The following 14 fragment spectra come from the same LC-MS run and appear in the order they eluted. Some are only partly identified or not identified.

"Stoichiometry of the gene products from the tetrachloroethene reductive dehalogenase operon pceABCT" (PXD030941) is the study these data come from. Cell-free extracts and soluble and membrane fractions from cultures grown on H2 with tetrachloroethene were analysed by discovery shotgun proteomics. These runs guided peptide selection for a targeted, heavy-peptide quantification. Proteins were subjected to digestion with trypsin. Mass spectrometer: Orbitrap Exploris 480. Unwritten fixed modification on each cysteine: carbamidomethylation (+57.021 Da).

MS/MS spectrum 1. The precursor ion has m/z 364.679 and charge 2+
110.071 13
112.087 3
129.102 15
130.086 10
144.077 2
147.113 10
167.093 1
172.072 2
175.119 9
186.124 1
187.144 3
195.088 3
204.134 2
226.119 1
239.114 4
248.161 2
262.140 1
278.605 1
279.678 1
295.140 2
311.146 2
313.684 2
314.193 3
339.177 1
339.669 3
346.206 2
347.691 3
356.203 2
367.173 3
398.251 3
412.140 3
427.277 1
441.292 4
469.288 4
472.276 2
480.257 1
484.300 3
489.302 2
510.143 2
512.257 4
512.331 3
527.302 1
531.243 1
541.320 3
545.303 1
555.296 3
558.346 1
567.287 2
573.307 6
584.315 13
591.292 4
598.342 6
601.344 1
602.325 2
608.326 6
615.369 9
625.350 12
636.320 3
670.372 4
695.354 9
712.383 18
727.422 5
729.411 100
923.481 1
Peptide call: HGGCLGK
Conf.: high, 90%
Peak assignments:
mz,ion
110.071,H immonium
129.102,y(1)-H2O
130.086,y(1)-NH3
147.113,y(1)
167.093,a(2)
186.124,y(2)-H2O
195.088,b(2)
204.134,y(2)
412.140,b(4)
591.292,y(6)

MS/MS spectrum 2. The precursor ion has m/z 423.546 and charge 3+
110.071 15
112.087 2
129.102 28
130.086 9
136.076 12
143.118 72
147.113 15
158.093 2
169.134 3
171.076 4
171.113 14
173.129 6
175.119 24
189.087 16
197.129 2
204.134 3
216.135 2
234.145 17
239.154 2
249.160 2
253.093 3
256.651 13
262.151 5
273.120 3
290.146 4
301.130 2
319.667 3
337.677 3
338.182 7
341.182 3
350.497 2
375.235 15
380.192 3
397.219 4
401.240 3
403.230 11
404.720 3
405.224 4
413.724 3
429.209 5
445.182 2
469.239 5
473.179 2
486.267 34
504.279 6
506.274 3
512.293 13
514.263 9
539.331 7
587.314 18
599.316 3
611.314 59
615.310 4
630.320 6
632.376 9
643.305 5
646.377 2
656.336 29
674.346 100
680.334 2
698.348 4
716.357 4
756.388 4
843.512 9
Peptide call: RELDELHDNK
Conf.: high, 90%
Peak assignments:
mz,ion
110.071,H immonium
112.087,R-NH3 immonium
129.102,y(1)-H2O
130.086,y(1)-NH3
147.113,y(1)
486.267,a(4)
514.263,b(4)
615.310,a(5)
643.305,b(5)
756.388,b(6)

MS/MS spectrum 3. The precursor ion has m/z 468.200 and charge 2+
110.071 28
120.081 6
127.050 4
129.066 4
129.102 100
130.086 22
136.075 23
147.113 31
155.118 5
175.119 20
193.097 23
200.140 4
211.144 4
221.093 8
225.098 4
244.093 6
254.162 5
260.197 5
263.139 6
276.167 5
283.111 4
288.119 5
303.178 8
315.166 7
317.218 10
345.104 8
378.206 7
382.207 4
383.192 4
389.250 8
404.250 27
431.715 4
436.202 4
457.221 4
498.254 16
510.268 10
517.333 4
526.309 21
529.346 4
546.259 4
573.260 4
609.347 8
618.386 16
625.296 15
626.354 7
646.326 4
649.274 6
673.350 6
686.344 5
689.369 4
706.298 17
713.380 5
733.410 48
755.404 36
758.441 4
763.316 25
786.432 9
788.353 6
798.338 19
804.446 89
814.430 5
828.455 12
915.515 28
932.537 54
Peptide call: M(+15.99)YDAYTR
Conf.: high, 90%
Peak assignments:
mz,ion
136.075,Y immonium
175.119,y(1)
276.167,y(2)
283.111,a(2)
436.202,precursor-CH4SO 2+
510.268,y(4)
625.296,y(5)
788.353,y(6)

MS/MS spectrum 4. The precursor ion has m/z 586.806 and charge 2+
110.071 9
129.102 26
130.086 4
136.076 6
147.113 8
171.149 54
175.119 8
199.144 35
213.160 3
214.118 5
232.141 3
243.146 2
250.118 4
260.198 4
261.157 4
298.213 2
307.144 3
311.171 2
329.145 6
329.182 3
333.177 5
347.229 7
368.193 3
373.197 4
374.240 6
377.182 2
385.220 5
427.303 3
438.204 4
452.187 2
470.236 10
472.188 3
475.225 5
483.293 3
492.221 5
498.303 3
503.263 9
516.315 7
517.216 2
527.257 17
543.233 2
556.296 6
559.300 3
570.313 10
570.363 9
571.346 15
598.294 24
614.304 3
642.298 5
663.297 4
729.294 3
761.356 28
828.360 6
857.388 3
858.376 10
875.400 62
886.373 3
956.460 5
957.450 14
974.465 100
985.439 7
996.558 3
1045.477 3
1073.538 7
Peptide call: VVVNYAGHGEK
Conf.: very high, 99%
Peak assignments:
mz,ion
110.071,H immonium
129.102,y(1)-H2O
130.086,y(1)-NH3
136.076,Y immonium
147.113,y(1)
171.149,a(2)
199.144,b(2)
214.118,internal VN
298.213,b(3)
333.177,y(3)
377.182,internal VNY
438.204,y(8) 2+
470.236,y(4)
527.257,y(5)
598.294,y(6)
761.356,y(7)
857.388,y(8)-H2O
858.376,y(8)-NH3
875.400,y(8)
956.460,y(9)-H2O
957.450,y(9)-NH3
974.465,y(9)
1073.538,y(10)

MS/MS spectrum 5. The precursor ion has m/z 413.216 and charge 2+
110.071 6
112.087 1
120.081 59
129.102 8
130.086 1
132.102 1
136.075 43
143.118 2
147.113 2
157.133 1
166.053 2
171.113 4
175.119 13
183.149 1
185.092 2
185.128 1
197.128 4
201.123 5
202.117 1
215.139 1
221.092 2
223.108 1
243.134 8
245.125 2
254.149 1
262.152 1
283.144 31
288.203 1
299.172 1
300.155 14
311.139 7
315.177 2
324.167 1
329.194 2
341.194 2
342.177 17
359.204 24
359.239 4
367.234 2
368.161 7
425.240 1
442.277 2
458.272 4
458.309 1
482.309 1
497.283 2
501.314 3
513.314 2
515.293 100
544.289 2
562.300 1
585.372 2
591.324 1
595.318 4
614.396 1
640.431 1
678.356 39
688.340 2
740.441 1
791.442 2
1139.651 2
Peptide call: FYGVPSR
Conf.: very high, 99%
Peak assignments:
mz,ion
112.087,R-NH3 immonium
120.081,F immonium
136.075,Y immonium
175.119,y(1)
185.092,internal PS
197.128,internal VP
221.092,internal YG
245.125,y(2)-NH3
254.149,internal GVP
262.152,y(2)
283.144,a(2)
311.139,b(2)
341.194,y(3)-H2O
342.177,y(3)-NH3
359.204,y(3)
368.161,b(3)
458.272,y(4)
497.283,y(5)-H2O
515.293,y(5)
678.356,y(6)

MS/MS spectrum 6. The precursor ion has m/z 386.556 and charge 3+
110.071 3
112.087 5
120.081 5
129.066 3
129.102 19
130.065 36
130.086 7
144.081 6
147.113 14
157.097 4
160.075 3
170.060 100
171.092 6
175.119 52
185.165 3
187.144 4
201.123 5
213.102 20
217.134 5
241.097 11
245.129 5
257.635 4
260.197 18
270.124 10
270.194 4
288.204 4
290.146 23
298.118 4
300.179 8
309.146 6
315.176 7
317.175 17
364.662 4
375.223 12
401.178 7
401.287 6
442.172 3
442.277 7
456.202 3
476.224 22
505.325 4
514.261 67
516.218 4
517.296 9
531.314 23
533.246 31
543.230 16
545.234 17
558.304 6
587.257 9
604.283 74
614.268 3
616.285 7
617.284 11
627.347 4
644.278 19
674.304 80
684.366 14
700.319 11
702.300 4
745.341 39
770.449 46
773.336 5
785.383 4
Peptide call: IREDLGVDLK
Conf.: very high, 99%
Peak assignments:
mz,ion
112.087,R-NH3 immonium
129.102,y(1)-H2O
130.086,y(1)-NH3
147.113,y(1)
257.635,b(4) 2+
260.197,y(2)
270.194,b(2)
375.223,y(3)
514.261,b(4)
531.314,y(5)
627.347,b(5)
684.366,b(6)

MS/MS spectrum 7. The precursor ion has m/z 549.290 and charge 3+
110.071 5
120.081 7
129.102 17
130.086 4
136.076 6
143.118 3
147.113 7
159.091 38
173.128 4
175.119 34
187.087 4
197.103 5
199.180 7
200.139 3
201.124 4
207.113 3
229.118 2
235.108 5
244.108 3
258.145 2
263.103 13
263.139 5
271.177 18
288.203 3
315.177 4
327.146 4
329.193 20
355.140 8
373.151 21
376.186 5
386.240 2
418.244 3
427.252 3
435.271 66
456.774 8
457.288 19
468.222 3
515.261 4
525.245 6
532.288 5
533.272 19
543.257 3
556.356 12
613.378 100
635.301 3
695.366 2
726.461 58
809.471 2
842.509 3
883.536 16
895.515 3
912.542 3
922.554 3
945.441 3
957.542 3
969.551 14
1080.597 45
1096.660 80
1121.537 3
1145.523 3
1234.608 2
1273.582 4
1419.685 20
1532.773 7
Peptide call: ILSENFVRPDEAQK
Conf.: low, 60%
Peak assignments:
mz,ion
120.081,F immonium
129.102,y(1)-H2O
130.086,y(1)-NH3
147.113,y(1)
199.180,a(2)
258.145,y(2)-NH3
1419.685,y(12)
1532.773,y(13)

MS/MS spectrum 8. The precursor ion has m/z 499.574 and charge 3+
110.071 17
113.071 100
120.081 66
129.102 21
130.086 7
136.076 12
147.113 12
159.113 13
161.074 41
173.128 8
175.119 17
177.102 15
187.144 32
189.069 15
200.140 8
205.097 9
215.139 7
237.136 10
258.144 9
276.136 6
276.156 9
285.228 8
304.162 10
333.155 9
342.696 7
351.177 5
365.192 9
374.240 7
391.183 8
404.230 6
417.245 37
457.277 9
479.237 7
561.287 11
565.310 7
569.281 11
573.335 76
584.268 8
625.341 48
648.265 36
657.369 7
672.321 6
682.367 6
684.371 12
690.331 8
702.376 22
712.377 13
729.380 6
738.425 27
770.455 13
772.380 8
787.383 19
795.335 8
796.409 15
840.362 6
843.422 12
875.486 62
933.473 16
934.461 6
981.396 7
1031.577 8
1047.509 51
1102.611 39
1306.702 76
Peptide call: KM(+15.99)QEDFEGVLER
Conf.: very high, 99%
Peak assignments:
mz,ion
120.081,F immonium
175.119,y(1)
276.136,b(2)
304.162,y(2)
417.245,y(3)
573.335,y(5)
584.268,b(5)-CH4SO
648.265,b(5)
684.371,y(6)-H2O
702.376,y(6)
795.335,b(6)
981.396,b(8)
Probably mixed in: GMGFAGVHIGGHNIK (3+), giving y(1) 147.113, b(2) 189.069, y(3) 374.240, y(6) 625.341, y(7) 738.425, y(8) 875.486, y(10) 1031.577, y(11) 1102.611, y(13) 1306.702

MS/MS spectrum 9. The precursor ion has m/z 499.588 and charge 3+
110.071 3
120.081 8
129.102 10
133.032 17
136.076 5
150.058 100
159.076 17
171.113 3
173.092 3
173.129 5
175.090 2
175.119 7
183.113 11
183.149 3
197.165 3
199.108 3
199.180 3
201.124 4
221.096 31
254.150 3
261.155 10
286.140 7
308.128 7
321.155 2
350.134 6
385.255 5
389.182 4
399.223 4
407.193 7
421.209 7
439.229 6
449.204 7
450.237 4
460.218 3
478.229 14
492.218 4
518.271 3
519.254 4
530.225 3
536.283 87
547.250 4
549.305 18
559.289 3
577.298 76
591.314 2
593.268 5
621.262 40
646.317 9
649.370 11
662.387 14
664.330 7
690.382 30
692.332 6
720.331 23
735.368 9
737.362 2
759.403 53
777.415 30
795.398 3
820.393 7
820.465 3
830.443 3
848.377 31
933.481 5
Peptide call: DRGYEVQIPTYR
Conf.: very high, 99%
Peak assignments:
mz,ion
136.076,Y immonium
175.119,y(1)
321.155,y(2)-NH3
350.134,internal GYE
439.229,y(3)
449.204,internal GYEV
492.218,b(4)
518.271,y(4)-H2O
519.254,y(4)-NH3
536.283,y(4)
593.268,a(5)
621.262,b(5)
649.370,y(5)
692.332,a(6)
720.331,b(6)
759.403,y(6)-H2O
777.415,y(6)
820.393,a(7)
848.377,b(7)

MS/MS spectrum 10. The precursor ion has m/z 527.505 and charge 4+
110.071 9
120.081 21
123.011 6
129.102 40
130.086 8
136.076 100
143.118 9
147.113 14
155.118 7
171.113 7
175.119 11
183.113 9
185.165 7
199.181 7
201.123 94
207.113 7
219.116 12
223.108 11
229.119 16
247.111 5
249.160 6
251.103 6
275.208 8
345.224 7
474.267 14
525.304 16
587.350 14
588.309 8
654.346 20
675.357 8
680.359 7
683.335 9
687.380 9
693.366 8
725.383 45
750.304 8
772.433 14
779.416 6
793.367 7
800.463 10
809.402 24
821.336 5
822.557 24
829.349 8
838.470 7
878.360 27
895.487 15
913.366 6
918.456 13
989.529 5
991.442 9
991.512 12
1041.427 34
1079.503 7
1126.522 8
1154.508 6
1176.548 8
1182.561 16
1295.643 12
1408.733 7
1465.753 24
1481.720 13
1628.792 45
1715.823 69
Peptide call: DLYSFDRDEAGLAESYKK
Conf.: very high, 99%
Peak assignments:
mz,ion
120.081,F immonium
129.102,y(1)-H2O
130.086,y(1)-NH3
136.076,Y immonium
143.118,internal GL-CO
147.113,y(1)
171.113,internal GL
201.123,a(2)
223.108,internal YS-CO
229.119,b(2)
251.103,internal YS
275.208,y(2)
525.304,y(4)
654.346,y(5)
725.383,y(6)
838.470,y(7)
895.487,y(8)
1481.720,y(13)
1628.792,y(14)
1715.823,y(15)

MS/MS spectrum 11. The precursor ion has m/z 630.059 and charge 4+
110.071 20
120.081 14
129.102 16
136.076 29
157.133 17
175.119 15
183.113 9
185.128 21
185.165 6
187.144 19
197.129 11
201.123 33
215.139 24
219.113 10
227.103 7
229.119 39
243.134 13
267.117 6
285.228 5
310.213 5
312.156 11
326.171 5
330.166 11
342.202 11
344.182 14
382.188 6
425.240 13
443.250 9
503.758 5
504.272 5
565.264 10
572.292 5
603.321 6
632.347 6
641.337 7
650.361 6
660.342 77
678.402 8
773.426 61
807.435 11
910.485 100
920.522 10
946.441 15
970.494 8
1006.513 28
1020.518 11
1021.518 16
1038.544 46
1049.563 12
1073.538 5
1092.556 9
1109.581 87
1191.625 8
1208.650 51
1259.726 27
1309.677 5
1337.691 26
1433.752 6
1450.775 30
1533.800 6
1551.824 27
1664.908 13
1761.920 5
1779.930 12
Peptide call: YEGKEPFEDLPEITDIHSEIR
Conf.: high, 90%
Peak assignments:
mz,ion
110.071,H immonium
120.081,F immonium
136.076,Y immonium
175.119,y(1)
504.272,y(4)
641.337,y(5)
970.494,y(8)
1309.677,y(11)

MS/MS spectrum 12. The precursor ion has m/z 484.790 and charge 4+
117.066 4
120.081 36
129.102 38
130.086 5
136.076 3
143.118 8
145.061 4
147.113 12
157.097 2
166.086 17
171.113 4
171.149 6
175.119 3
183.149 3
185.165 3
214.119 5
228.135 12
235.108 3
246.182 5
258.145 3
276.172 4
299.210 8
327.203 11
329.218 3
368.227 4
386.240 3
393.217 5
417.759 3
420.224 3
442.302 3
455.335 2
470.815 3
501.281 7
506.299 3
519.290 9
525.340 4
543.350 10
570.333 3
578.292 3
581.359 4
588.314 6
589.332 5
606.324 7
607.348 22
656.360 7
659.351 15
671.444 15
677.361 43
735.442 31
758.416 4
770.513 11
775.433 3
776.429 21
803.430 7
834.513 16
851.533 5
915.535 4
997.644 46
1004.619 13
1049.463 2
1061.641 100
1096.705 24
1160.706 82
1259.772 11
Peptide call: GSFKVSAVVGGLVKTIM(+15.99)VK
Conf.: very high, 99%
Peak assignments:
mz,ion
117.066,a(2)
120.081,F immonium
129.102,y(1)-H2O
130.086,y(1)-NH3
143.118,internal AV-CO
145.061,b(2)
147.113,y(1)
157.097,internal VG
171.113,internal AV
214.119,internal VGG
228.135,internal GGL
235.108,internal SF
246.182,y(2)
258.145,internal VSA
276.172,internal FK
327.203,internal AVVG
329.218,y(3)-CH4SO
368.227,y(6) 2+
386.240,internal KVSA
393.217,y(3)
417.759,y(7) 2+
420.224,b(4)
442.302,y(4)-CH4SO
501.281,b(5)-H2O
506.299,y(4)
519.290,b(5)
543.350,y(5)-CH4SO
588.314,b(6)-H2O
589.332,y(5)-H2O
606.324,b(6)
607.348,y(5)
659.351,b(7)-H2O
671.444,y(6)-CH4SO
677.361,b(7)
735.442,y(6)
758.416,b(8)-H2O
770.513,y(7)-CH4SO
776.429,b(8)
834.513,y(7)
997.644,y(10)-CH4SO
1004.619,y(9)
1061.641,y(10)
1096.705,y(11)-CH4SO
1160.706,y(11)
1259.772,y(12)

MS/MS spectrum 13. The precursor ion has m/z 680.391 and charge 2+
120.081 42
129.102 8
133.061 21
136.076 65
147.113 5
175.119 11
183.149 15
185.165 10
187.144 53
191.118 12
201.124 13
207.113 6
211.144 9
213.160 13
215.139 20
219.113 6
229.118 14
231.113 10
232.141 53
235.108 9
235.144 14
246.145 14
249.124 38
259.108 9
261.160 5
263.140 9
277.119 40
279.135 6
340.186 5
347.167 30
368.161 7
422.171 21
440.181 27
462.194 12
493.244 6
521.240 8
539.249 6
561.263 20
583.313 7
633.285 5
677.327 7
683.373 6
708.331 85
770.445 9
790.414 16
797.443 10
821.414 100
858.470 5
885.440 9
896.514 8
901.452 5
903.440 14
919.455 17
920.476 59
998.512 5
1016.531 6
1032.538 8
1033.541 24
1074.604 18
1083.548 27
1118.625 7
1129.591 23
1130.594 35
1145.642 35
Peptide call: TIASTDLADLLVK
Conf.: high, 90%
Peak assignments:
mz,ion
129.102,y(1)-H2O
147.113,y(1)
187.144,a(2)
215.139,b(2)
1074.604,y(10)
1145.642,y(11)

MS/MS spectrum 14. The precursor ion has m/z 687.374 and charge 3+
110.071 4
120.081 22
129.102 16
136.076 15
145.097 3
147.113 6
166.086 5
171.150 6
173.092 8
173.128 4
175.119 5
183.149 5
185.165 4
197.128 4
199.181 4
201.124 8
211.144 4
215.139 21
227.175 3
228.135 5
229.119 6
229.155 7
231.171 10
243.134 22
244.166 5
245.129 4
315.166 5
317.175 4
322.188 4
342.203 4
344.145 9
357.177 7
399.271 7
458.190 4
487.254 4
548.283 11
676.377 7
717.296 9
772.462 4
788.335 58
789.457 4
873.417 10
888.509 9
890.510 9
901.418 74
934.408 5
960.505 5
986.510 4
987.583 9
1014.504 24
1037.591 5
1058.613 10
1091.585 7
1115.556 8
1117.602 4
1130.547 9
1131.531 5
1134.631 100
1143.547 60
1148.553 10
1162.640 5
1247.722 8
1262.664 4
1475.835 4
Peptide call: LENLDDLLPFTIKPEFR
Conf.: very high, 99%
Peak assignments:
mz,ion
120.081,F immonium
175.119,y(1)
215.139,a(2)
243.134,b(2)
322.188,y(2)
342.203,internal DLL
344.145,internal LDD
357.177,b(3)
458.190,internal NLDD
548.283,y(4)
676.377,y(5)
789.457,y(6)
890.510,y(7)
1117.602,y(9)-NH3
1134.631,y(9)
1247.722,y(10)
1475.835,y(12)
Probably mixed in: RGDGAEMAILELV (2+), giving y(2) 231.171, b(7) 717.296, b(8) 788.335, b(9) 901.418, b(10) 1014.504, b(11) 1143.547